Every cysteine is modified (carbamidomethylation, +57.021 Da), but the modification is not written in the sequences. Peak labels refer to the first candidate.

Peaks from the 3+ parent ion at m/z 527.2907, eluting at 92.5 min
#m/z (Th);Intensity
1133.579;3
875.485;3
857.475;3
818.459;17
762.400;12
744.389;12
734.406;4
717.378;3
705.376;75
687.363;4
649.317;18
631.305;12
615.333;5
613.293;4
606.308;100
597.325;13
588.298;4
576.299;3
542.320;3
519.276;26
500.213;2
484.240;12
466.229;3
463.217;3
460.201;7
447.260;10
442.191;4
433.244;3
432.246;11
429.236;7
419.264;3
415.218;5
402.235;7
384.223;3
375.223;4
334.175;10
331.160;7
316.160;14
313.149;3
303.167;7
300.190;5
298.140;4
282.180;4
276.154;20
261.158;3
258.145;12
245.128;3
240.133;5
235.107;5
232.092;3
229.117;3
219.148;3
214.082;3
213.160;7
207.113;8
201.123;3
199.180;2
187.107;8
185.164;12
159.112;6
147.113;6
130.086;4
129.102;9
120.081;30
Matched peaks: 147.113 -> y1, 276.154 -> y2, 375.223 -> y3, 432.246 -> y4, 519.276 -> y5, 606.308 -> y6, 705.376 -> y7, 818.459 -> y8, 235.107 -> b2, 334.175 -> b3, 447.260 -> b4, 649.317 -> b6, 762.400 -> b7, 875.485 -> b8, 129.102 -> y1-H2O, 130.086 -> y1-NH3, 258.145 -> y2-H2O, 415.218 -> y4-NH3, 588.298 -> y6-H2O, 687.363 -> y7-H2O, 615.333 -> y12-NH3(2+), 631.305 -> b6-H2O, 744.389 -> b7-H2O, 857.475 -> b8-H2O, 207.113 -> a2, 419.264 -> a4, 734.406 -> a7, 159.112 -> internal-SV-CO, 185.164 -> internal-VL-CO, 187.107 -> internal-SV, 201.123 -> internal-LS, 213.160 -> internal-VL, 214.082 -> internal-SSG-H2O, 229.117 -> internal-DL, 232.092 -> internal-SSG, 282.180 -> internal-SVL-H2O, 300.190 -> internal-SVL, 331.160 -> internal-VSSG, 429.236 -> internal-LSDL, 120.081 -> imm(F)
Peptide: FSVLSDLLVSSGVEK (99%)
Mods: none | Elemental formula: C71H118N16O24 | Matched intensity: 81% | Bonds covered: 12 of 14 | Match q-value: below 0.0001 | Observed mass: 1578.850 Da

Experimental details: Taxonomy: Marchantia polymorpha. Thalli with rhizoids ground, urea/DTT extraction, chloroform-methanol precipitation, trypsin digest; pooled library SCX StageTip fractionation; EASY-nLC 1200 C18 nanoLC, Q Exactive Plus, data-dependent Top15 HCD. Experimental condition: run type: fraction series; material: thallus with rhizoids; pooled conditions: Tak-1, Tak-2, Mpfer-1, Mpmri-1; extract: strong cation exchange fractionation; fraction: SCX fraction 8. Digest: trypsin. Spectra were acquired by HCD fragmentation; the instrument was Q Exactive Plus.